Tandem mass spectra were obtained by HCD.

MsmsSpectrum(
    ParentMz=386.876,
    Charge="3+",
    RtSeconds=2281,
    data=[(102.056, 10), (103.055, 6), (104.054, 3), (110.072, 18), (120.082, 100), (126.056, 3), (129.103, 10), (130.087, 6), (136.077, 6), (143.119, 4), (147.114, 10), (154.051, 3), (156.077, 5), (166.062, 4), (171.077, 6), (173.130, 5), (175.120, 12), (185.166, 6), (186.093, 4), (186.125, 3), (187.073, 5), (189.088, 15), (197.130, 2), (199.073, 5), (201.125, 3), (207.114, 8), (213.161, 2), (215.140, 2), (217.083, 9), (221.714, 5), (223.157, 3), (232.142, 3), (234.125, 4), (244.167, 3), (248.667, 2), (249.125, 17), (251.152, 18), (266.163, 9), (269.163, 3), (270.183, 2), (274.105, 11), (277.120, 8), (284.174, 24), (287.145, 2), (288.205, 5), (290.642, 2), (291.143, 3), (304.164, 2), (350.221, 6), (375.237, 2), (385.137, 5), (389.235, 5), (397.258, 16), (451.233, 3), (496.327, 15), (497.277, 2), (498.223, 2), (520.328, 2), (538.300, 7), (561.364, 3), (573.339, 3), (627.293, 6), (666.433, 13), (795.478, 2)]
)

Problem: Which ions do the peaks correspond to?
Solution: 147.114 is y1; 284.174 is y2; 397.258 is y3; 496.327 is y4; 248.667 is y4++; 666.433 is y6; 795.478 is y7; 277.120 is b2; 129.103 is y1-H2O; 130.087 is y1-NH3; 266.163 is y2-H2O; 389.235 is y7-H2O++; 497.277 is y9-H2O++; 249.125 is a2; 185.166 is LV-CO internal; 187.073 is EG internal; 189.088 is ES-CO internal; 199.073 is ES-H2O internal; 213.161 is LV internal; 217.083 is ES internal; 223.157 is LH-CO internal; 251.152 is LH internal; 270.183 is GLV internal; 274.105 is SEG internal; 350.221 is VLH internal; 102.056 is imm E; 110.072 is imm H; 120.082 is imm F

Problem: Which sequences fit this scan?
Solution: FESEGLVLHK
Reliability: high

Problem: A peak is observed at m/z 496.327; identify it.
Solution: The peak at m/z 496.327 is the ion y4, which here means the last 4 residues (VLHK), charge 1+.